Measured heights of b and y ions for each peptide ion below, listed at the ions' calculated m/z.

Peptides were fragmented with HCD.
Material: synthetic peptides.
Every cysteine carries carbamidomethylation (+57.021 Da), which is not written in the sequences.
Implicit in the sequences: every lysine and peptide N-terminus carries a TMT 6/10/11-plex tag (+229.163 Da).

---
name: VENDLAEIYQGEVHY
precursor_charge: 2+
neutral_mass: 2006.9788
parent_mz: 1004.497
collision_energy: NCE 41
mz_array: [182.081, 319.140, 329.239, 418.208, 458.281, 572.324, 604.273, 687.351, 800.435, 871.472, 1000.515, 1113.599, 1276.662]
intensity_array: [1, 100, 34, 6, 22, 10, 3, 87, 33, 34, 65, 15, 3]
label: ["y1", "y2", "b1", "y3", "b2", "b3", "y5", "b4", "b5", "b6", "b7", "b8", "b9"]

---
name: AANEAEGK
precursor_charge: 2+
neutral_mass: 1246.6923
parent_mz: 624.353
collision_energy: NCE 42
mz_array: [301.207, 372.244, 376.276, 433.297, 486.287, 562.340, 615.330, 633.377, 686.367, 762.419, 815.410, 872.431, 876.462, 947.500]
intensity_array: [79, 57, 30, 100, 51, 44, 91, 64, 41, 20, 42, 18, 32, 39]
label: ["b1", "b2", "y1", "y2", "b3", "y3", "b4", "y4", "b5", "y5", "b6", "b7", "y6", "y7"]

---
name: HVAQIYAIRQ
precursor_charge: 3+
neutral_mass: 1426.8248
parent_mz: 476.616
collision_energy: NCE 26
mz_array: [147.076, 233.652, 269.171, 303.178, 325.685, 333.200, 367.229, 382.227, 389.742, 416.262, 466.298, 471.274, 487.299, 537.335, 641.385, 650.362, 665.393, 763.446, 778.477, 891.505, 962.542]
intensity_array: [2, 8, 11, 3, 5, 67, 29, 1, 10, 14, 18, 9, 47, 41, 2, 100, 50, 38, 12, 13, 2]
label: ["y1", "b2²⁺", "b3²⁺", "y2", "y5²⁺", "b4²⁺", "b1", "y6²⁺", "b5²⁺", "y3", "b2", "b6²⁺", "y4", "b3", "b9²⁺", "y5", "b4", "y6", "b5", "y7", "y8"]

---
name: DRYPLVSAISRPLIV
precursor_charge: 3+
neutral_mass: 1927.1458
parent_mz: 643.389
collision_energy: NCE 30
mz_array: [118.086, 231.170, 251.153, 332.684, 345.197, 437.753, 441.307, 487.287, 530.803, 566.322, 622.864, 666.380, 684.440, 744.430, 792.485, 797.524, 849.499, 868.561, 955.594, 1054.662, 1264.799]
intensity_array: [23, 25, 37, 43, 10, 48, 15, 100, 40, 80, 68, 25, 48, 23, 10, 43, 10, 33, 75, 23, 17]
label: ["y1", "y2", "b2²⁺", "b3²⁺", "b1", "b5²⁺", "y4", "b6²⁺", "b7²⁺", "b8²⁺", "b9²⁺", "b10²⁺", "y6", "b11²⁺", "y14²⁺", "y7", "b13²⁺", "y8", "y9", "y10", "y12"]

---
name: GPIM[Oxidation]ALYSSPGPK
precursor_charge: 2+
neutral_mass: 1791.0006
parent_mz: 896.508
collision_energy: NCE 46
mz_array: [287.192, 376.276, 384.244, 473.328, 497.328, 530.350, 627.403, 644.364, 714.435, 715.401, 801.467, 828.485, 964.530, 1077.614, 1148.651]
intensity_array: [82, 24, 22, 66, 53, 30, 100, 12, 19, 10, 10, 4, 4, 2, 1]
label: ["b1", "y1", "b2", "y2", "b3", "y3", "y4", "b4", "y5", "b5", "y6", "b6", "y7", "y8", "y9"]

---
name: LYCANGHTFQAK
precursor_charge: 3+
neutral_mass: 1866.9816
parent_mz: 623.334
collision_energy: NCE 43
mz_array: [343.254, 376.276, 447.313, 506.318, 523.258, 573.782, 575.371, 647.316, 666.348, 722.440, 737.385, 823.488, 851.428, 908.450, 960.546, 1045.509]
intensity_array: [70, 86, 100, 58, 12, 9, 61, 3, 65, 53, 40, 42, 66, 72, 3, 4]
label: ["b1", "y1", "y2", "b2", "b7²⁺", "b8²⁺", "y3", "b9²⁺", "b3", "y4", "b4", "y5", "b5", "b6", "y6", "b7"]

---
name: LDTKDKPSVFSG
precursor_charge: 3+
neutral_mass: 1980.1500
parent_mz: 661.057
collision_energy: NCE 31
mz_array: [163.071, 310.140, 343.254, 458.281, 458.797, 516.310, 559.329, 593.293, 694.939, 711.922, 743.466, 762.445, 786.982, 819.959, 836.516, 910.050, 950.551, 1031.614]
intensity_array: [5, 3, 9, 38, 4, 100, 2, 6, 14, 3, 2, 33, 3, 7, 7, 2, 26, 3]
label: ["y2", "y3", "b1", "b2", "b4²⁺", "b5²⁺", "b3", "y6", "b6²⁺", "y9²⁺", "b7²⁺", "y10²⁺", "b8²⁺", "y11²⁺", "b9²⁺", "b10²⁺", "y7", "b5"]